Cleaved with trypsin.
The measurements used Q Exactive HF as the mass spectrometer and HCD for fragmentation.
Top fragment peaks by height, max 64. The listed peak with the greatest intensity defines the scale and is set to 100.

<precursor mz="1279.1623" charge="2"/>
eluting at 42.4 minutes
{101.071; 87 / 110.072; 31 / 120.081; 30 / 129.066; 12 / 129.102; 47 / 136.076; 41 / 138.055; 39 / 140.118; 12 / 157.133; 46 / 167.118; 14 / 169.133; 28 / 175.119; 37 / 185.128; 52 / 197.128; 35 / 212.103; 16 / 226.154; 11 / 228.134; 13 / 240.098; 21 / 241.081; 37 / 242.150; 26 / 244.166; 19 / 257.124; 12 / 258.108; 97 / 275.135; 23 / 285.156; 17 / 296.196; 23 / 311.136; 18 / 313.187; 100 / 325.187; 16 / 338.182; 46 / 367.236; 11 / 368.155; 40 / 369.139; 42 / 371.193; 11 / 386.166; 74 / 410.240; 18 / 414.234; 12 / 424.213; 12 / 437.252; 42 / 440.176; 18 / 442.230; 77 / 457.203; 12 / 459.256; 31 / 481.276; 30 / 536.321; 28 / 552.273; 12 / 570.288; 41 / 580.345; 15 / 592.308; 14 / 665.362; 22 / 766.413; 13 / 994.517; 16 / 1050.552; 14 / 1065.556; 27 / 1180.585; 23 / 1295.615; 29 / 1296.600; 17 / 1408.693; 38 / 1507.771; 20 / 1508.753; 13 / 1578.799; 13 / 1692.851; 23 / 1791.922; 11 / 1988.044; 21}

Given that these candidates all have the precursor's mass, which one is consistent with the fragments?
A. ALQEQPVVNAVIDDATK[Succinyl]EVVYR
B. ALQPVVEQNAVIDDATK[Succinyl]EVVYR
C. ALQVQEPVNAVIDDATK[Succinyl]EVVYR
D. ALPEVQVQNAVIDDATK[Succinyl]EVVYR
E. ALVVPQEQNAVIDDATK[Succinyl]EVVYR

Select A (ALQEQPVVNAVIDDATK[Succinyl]EVVYR). The counts of b and y ions that match are 21 for A, 17 for B, 18 for C, 15 for D and 15 for E.

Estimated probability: 90%
Fragment assignments: 175.12 y1, 338.18 y2, 437.25 y3, 536.32 y4, 665.36 y5, 994.52 y7, 1065.56 y8, 1180.59 y9, 1295.62 y10, 1408.69 y11, 1507.77 y12, 1578.80 y13, 1692.85 y14, 1791.92 y15, 1988.04 y17, 185.13 b2, 313.19 b3, 442.23 b4, 570.29 b5, 766.41 b7, 1050.55 b10, 167.12 b2-H2O, 424.21 b4-H2O, 552.27 b5-H2O, 157.13 a2, 414.23 a4, 169.13 internal PV-CO, 197.13 internal PV, 240.10 internal QE-H2O, 242.15 internal LQ, 258.11 internal QE, 285.16 internal VNA, 296.20 internal PVV, 325.19 internal QPV, 368.16 internal QEQ-H2O, 371.19 internal LQE, 386.17 internal QEQ, 410.24 internal PVVN, 481.28 internal PVVNA, 580.35 internal PVVNAV, 101.07 Q immonium, 136.08 Y immonium